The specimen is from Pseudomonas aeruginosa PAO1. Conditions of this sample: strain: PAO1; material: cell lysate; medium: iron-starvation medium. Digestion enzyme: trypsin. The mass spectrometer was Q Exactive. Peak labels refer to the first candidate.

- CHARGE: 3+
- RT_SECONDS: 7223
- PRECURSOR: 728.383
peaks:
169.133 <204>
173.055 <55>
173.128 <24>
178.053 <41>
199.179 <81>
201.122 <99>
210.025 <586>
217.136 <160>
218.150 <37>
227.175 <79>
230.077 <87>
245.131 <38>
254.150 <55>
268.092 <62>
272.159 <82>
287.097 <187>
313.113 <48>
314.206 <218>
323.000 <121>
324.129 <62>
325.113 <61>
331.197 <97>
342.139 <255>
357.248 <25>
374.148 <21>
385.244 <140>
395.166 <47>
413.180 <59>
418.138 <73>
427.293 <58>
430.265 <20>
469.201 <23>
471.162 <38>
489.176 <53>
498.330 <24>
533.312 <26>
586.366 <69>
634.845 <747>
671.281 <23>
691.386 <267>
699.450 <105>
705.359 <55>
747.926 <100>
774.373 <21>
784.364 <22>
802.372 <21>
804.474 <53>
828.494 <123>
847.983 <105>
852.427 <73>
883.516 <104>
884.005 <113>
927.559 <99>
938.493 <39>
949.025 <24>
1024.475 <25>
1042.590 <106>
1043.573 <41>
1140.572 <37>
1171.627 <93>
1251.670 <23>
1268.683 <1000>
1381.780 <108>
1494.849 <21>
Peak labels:
* 331.197 = y_3
* 430.265 = y_4
* 586.366 = y_5
* 699.450 = y_6
* 828.494 = y_7
* 927.559 = y_8
* 1042.590 = y_9
* 1171.627 = y_10
* 1268.683 = y_11
* 634.845 = y_11 2+
* 691.386 = y_12 2+
* 1494.849 = y_13
* 747.926 = y_13 2+
* 804.474 = y_14 2+
* 847.983 = y_15 2+
* 949.025 = y_17 2+
* 173.055 = b_2
* 230.077 = b_3
* 287.097 = b_4
* 418.138 = b_5
* 489.176 = b_6
* 802.372 = b_9
* 471.162 = b_6-H2O
* 671.281 = b_8-H2O
* 784.364 = b_9-H2O
* 173.128 = int(SL-CO)
* 199.179 = int(LL-CO)
* 201.122 = int(SL)
* 227.175 = int(LL)
* 254.150 = int(ASL-H2O)
* 272.159 = int(ASL)
* 314.206 = int(SLL)
* 385.244 = int(ASLL)
* 427.293 = int(SLLL)
Candidate: DGGGMASLLLPEDVEIRVPSK
How sure: 0.99
Lower-ranked matches: none found
Calculated mass: 2182.1304 Da
Share of listed intensity explained: 64%
Backbone bonds with an ion: 17 of 20
Protein match: Phosphoheptose isomerase (gmhA, Q9HVZ0)
Taxon: Pseudomonas aeruginosa
Residues the ladder does not order: D1-G2, P19-K21